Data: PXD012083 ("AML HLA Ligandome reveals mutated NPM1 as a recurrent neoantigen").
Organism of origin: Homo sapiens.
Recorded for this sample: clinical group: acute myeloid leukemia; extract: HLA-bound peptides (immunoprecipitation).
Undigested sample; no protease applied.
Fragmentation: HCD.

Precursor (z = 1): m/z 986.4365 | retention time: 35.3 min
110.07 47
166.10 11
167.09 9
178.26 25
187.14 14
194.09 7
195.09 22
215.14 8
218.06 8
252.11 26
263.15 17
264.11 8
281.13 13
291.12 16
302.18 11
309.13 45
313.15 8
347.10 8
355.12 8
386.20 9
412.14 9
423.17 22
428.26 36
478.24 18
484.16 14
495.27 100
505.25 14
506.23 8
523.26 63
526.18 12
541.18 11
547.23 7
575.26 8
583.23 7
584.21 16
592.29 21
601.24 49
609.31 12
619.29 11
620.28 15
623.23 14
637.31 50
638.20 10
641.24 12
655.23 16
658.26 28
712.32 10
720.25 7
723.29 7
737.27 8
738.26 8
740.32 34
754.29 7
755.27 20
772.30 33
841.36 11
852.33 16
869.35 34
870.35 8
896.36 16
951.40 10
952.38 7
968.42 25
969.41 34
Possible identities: {"TINGHNCEV": "firm, 99%"}
Calculated mass: 985.4287 Da
Share of listed intensity explained: 72%
Bond coverage: 7 of 8
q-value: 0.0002
Source protein: Heterogeneous nuclear ribonucleoprotein A3 (HNRNPA3, P51991)
Location: 190-198
Peak labels:
imm. H: 110.07
int(GH-CO): 167.09
a2: 187.14
int(GH): 195.09
b2: 215.14
int(NC): 218.06
int(HN): 252.11
int(NGH): 309.13
int(NCE): 347.10
int(HNC): 355.12
b4: 386.20
int(GHNC): 412.14
int(NGHN): 423.17
int(HNCE): 484.16
a5: 495.27
b5-H2O: 505.25
b5-NH3: 506.23
b5: 523.26
y5-H2O: 583.23
y5-NH3: 584.21
y5: 601.24
a6: 609.31
b6-H2O: 619.29
b6-NH3: 620.28
b6: 637.31
y6-NH3: 641.24
y6: 658.26
a7: 712.32
b7-NH3: 723.29
b7: 740.32
y7-H2O: 754.29
y7-NH3: 755.27
y7: 772.30
a8: 841.36
b8-NH3: 852.33
b8: 869.35
prec-H2O: 968.42
prec-NH3: 969.41